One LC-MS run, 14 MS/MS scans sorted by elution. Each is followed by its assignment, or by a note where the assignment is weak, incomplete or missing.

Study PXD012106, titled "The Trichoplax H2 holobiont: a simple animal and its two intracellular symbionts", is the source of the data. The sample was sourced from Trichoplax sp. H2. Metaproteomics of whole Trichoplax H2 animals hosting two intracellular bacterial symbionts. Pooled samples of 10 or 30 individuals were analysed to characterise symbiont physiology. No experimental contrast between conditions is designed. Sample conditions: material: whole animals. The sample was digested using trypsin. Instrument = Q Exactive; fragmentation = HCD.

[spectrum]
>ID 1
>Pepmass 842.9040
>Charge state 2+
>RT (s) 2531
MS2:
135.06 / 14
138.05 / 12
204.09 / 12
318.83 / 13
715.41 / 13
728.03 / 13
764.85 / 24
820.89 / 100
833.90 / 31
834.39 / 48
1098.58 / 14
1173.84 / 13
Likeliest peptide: (-17.03)-QAQINALEDELQDSK - 0.40
Fragment annotation: 834.39 y7, 833.90 p-H2O 2+

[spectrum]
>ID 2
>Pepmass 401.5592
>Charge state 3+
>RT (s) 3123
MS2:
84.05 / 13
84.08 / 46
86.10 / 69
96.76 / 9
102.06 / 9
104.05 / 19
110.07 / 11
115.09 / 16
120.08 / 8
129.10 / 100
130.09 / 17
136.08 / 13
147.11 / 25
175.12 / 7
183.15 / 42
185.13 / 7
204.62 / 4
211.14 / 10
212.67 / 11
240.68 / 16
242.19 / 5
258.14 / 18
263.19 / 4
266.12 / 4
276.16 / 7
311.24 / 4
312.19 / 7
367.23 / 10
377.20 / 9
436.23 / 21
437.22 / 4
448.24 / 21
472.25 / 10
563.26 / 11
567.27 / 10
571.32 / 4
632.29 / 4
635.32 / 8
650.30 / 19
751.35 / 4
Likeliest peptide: unknown

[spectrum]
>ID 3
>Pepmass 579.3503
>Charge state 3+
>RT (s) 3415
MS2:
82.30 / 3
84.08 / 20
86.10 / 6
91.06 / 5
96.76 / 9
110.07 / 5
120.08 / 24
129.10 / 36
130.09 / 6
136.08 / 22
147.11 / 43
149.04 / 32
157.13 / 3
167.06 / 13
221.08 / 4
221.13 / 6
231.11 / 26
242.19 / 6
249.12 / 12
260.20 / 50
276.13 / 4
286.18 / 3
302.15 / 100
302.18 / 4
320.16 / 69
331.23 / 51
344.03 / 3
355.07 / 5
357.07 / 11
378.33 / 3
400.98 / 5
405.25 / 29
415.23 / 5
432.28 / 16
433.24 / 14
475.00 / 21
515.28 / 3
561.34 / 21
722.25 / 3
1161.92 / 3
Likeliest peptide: AAIYLAIVAFATVTAIK - 0.50
Fragment annotation: 147.11 y1, 260.20 y2, 331.23 y3, 432.28 y4, 129.10 y1-H2O, 130.09 y1-NH3, 242.19 y2-H2O, 286.18 int(TAI), 302.15 int(FAT-H2O), 320.16 int(FAT), 84.08 K-NH3 immonium, 86.10 L/I immonium, 120.08 F immonium, 136.08 Y immonium

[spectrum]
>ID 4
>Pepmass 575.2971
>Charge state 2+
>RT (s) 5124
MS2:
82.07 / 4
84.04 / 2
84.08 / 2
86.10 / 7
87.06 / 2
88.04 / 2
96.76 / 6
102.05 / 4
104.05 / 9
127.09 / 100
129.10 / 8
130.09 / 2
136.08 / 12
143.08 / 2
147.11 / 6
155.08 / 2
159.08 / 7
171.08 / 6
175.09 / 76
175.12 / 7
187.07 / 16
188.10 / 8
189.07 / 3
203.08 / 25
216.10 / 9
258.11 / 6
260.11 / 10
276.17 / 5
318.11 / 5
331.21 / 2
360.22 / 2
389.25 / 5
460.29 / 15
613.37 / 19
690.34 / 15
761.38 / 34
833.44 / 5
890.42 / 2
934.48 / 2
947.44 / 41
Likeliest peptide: NTTGYPGVNVK - 0.75
Fragment annotation: 147.11 y1, 360.22 y3, 613.37 y6, 833.44 y8, 934.48 y9, 216.10 b2, 129.10 y1-H2O, 130.09 y1-NH3, 87.06 a1, 188.10 a2, 84.08 K-NH3 immonium, 136.08 Y immonium

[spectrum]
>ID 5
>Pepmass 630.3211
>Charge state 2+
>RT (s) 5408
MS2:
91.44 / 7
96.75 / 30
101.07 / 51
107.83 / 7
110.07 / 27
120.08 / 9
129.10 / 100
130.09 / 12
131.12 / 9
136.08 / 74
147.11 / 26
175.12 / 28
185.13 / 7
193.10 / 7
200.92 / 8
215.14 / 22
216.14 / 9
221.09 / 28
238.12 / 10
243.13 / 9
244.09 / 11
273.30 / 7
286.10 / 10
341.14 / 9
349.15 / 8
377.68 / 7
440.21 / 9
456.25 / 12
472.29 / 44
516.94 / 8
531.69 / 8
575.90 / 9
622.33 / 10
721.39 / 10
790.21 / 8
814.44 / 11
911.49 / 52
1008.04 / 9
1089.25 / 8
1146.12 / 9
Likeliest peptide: YGQPNEVPVTR - 0.75
Fragment annotation: 175.12 y1, 472.29 y4, 814.44 y7, 911.49 y8, 456.25 y8 2+, 221.09 b2, 349.15 b3, 193.10 a2, 341.14 int(PNE), 440.21 int(PNEV), 101.07 Q immonium, 136.08 Y immonium

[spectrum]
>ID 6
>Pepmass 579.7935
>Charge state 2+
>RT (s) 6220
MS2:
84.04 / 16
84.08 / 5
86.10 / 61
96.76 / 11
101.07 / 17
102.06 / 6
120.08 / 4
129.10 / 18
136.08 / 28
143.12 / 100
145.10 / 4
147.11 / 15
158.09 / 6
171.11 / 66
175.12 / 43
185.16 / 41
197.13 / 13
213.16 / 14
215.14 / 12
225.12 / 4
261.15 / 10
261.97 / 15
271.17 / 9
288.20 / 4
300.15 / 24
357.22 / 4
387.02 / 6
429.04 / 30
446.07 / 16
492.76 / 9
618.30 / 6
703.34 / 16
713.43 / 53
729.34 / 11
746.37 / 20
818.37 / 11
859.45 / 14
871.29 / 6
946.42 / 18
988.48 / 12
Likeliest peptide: LVQDYTTYR - 0.85
Modifications: none; Chemical formula: C52H79N13O17; Error: +0.7 ppm
Fragment annotation: 175.12 y1, 703.34 y5, 818.37 y6, 946.42 y7, 213.16 b2, 158.09 y1-NH3, 185.16 a2, 84.04 Q-NH3 immonium, 86.10 L/I immonium, 101.07 Q immonium, 136.08 Y immonium

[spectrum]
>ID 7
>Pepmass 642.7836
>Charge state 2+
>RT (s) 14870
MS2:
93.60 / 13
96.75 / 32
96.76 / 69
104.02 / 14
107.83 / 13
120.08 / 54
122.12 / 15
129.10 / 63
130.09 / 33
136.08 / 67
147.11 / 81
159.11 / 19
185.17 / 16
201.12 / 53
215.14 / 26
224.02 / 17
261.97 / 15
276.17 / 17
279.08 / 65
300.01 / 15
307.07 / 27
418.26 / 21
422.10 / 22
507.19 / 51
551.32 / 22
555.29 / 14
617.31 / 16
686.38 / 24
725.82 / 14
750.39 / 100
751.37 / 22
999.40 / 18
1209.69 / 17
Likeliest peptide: KHHEC(+57.02)MWEK - 0.50
Fragment annotation: 147.11 y1, 129.10 y1-H2O, 130.09 y1-NH3

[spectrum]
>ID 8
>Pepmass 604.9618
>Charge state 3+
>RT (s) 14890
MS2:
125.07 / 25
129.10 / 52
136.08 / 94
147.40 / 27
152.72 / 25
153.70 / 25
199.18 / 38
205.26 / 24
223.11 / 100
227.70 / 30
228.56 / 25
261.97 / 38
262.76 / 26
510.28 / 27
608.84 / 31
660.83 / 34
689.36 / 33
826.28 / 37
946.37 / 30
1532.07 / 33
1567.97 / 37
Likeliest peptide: unknown

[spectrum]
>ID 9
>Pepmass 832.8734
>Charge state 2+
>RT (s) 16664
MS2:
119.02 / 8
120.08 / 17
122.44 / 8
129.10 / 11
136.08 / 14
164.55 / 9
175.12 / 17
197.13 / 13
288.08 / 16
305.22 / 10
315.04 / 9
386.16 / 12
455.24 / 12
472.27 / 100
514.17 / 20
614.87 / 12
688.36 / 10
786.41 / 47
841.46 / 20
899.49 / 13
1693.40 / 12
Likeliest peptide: KQDSSNSDDVVEDAR - 0.60
Fragment annotation: 175.12 y1, 688.36 y6

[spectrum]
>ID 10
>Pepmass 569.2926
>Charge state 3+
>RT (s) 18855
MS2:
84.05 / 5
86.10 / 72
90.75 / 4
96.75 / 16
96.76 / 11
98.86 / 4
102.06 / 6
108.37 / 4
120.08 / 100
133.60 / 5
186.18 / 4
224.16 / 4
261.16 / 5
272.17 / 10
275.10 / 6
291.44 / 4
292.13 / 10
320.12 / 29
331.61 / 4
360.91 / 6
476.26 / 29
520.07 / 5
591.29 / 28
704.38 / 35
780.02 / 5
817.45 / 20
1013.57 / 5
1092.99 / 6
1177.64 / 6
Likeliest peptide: TTQVPQFVVDDMIGR - 0.55
Fragment annotation: 476.26 y4, 591.29 y5, 84.05 Q-NH3 immonium, 86.10 L/I immonium, 120.08 F immonium

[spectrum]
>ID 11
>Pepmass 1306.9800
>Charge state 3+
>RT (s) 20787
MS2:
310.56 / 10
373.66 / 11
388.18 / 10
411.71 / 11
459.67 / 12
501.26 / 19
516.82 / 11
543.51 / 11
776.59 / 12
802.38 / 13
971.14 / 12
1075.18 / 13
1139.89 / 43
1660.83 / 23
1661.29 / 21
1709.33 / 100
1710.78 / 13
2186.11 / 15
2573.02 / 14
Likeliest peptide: no reliable match

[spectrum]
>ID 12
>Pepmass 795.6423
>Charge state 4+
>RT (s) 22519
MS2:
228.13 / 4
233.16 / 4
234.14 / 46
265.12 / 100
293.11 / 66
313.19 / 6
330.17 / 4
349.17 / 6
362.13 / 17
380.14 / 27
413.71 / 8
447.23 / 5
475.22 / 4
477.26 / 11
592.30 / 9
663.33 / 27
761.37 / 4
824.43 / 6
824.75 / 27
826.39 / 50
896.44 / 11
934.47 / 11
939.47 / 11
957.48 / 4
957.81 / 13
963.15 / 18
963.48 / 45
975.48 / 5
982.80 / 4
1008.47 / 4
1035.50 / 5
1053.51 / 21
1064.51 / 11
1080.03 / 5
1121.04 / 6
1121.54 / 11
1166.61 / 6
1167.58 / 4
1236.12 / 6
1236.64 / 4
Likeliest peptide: none found

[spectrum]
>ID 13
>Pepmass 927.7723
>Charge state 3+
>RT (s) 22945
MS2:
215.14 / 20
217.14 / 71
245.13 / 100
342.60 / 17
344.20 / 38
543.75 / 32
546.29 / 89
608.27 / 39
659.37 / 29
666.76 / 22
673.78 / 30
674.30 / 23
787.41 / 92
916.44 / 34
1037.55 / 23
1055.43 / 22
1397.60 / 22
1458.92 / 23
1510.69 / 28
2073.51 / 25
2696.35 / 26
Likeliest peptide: no confident match

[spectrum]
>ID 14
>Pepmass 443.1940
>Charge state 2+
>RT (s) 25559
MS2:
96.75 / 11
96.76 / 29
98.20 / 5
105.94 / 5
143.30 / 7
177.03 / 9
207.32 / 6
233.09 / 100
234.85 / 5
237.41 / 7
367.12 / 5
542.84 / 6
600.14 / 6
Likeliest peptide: none found